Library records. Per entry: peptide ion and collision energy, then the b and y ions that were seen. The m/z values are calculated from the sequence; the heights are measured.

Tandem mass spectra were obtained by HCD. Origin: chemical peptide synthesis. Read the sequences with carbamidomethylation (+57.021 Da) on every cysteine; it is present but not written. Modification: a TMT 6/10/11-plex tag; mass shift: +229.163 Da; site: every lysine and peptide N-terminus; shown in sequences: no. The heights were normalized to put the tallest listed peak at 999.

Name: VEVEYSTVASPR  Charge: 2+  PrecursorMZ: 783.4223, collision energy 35
175.119 200 y1
272.172 330 y2
329.239 849 b1
359.204 210 y3
430.241 130 y4
458.281 999 b2
529.309 80 y5
557.350 380 b3
686.392 869 b4
717.389 200 y7
849.456 220 b5
880.452 420 y8
936.488 230 b6
1009.495 270 y9
1037.535 280 b7
1108.563 380 y10
1136.604 160 b8
1207.641 230 b9
1237.606 509 y11

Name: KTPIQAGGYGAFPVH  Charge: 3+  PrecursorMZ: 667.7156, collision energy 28
156.077 759 y1
255.145 20 y2
294.218 20 b1^2
344.742 20 b2^2
352.198 310 y3
449.810 60 b4^2
499.266 40 y4
513.839 110 b5^2
549.358 90 b6^2
577.869 50 b7^2
587.428 20 b1
606.379 120 b8^2
627.325 10 y6
687.911 110 b9^2
716.422 410 b10^2
751.940 999 b11^2
825.474 799 b12^2
874.001 20 b13^2
898.613 30 b4
904.431 20 y9
923.535 230 b14^2
975.468 20 y10
1026.671 10 b5
1097.708 10 b6
1103.527 10 y11

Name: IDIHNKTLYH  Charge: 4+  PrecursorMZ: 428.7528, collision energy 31
156.077 709 y1
319.140 140 y2
343.254 60 b1
354.716 110 b4^2
381.215 420 y7^3
393.913 100 b6^3
411.737 70 b5^2
418.910 260 y8^3
427.596 180 b7^3
432.224 10 y3
445.768 60 y5^2
458.281 999 b2
465.290 80 b8^3
502.790 250 y6^2
519.645 30 b9^3
533.272 20 y4
571.365 160 b3

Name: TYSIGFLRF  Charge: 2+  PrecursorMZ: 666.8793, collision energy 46
166.086 50 y1
322.187 60 y2
331.218 270 b1
435.271 80 y3
494.281 280 b2
581.313 879 b3
639.361 80 y5
694.397 250 b4
751.419 999 b5
839.477 60 y7
898.487 180 b6
1002.541 80 y8
1011.571 70 b7

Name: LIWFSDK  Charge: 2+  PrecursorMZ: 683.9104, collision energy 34
343.254 999 b1
376.276 819 y1
456.338 839 b2
491.303 130 y2
578.335 360 y3
642.418 390 b3
725.403 500 y4
789.486 210 b4
876.518 70 b5
911.482 849 y5
991.545 380 b6
1024.567 559 y6

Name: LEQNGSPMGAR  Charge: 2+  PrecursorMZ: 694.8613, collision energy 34
175.119 999 y1
343.254 999 b1
472.297 999 b2
531.271 333 y5
858.452 999 b6
917.426 333 y9
1046.468 666 y10

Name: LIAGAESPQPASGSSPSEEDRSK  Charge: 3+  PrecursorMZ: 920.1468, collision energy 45
310.208 80 y3^2
343.254 999 b1
367.722 20 y4^2
376.276 150 y1
432.243 10 y5^2
456.338 579 b2
463.308 170 y2
527.375 370 b3
584.397 679 b4
588.807 30 y8^2
619.409 250 y3
655.434 529 b5
734.436 80 y4
784.477 440 b6
831.910 30 y14^2
863.478 40 y5
871.509 220 b7
992.521 10 y6
1079.553 20 y7
1096.620 30 b9
1176.606 70 y8
1263.638 20 y9
1350.670 10 y10
1407.691 30 y11
1494.723 30 y12
1565.760 20 y13
1662.813 30 y14

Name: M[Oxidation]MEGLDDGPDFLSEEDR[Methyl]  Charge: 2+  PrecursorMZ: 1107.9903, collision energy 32
189.135 519 y1
304.162 210 y2
377.206 140 b1
433.204 120 y3
508.246 60 b2
562.247 30 y4
637.289 130 b3
649.279 100 y5
762.363 50 y6
807.394 90 b5
909.431 539 y7
922.421 150 b6
1037.448 350 b7
1094.470 50 b8
1121.511 70 y9
1178.532 999 y10
1293.559 300 y11
1306.549 110 b10
1408.586 90 y12
1453.618 30 b11
1578.692 160 y14
1838.775 30 y16

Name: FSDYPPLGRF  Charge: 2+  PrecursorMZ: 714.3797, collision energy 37
166.086 20 y1
322.187 20 y2
377.239 100 b1
379.209 30 y3
464.271 60 b2
579.298 999 b3
589.346 60 y5
631.840 60 b9^2
686.398 260 y6
742.361 609 b4
839.414 60 b5
849.462 739 y7
964.489 30 y8
1049.551 40 b7
1051.521 130 y9
1106.572 30 b8

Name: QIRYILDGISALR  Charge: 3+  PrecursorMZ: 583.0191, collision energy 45
175.119 999 y1
288.203 60 y2
314.211 250 b3^2
358.229 480 b1
359.240 130 y3
395.742 80 b4^2
446.272 150 y4
452.284 110 b5^2
471.313 230 b2
508.826 80 b6^2
559.356 50 y5
566.340 460 b7^2
594.851 440 b8^2
616.378 759 y6
627.414 30 b3
651.393 40 b9^2
694.909 70 b10^2
695.414 40 y12^2
731.405 240 y7
844.489 210 y8
903.561 60 b5
957.573 100 y9
1120.636 90 y10
1131.672 110 b7
1188.694 120 b8

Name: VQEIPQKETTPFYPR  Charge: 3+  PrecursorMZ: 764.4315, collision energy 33
175.119 230 y1
272.172 180 y2
329.239 360 b1
435.235 30 y3
457.297 160 b2
586.340 649 b3
641.400 140 b7^2
679.356 270 y5
684.380 110 y9^2
699.424 450 b4
705.922 180 b8^2
756.445 170 b9^2
780.404 120 y6
796.935 999 y11^2
806.969 370 b10^2
853.477 270 y12^2
881.452 200 y7
917.999 110 y13^2
929.030 420 b12^2
982.028 450 y14^2
1010.561 250 b13^2
1059.088 130 b14^2
1367.752 30 y9
1592.863 230 y11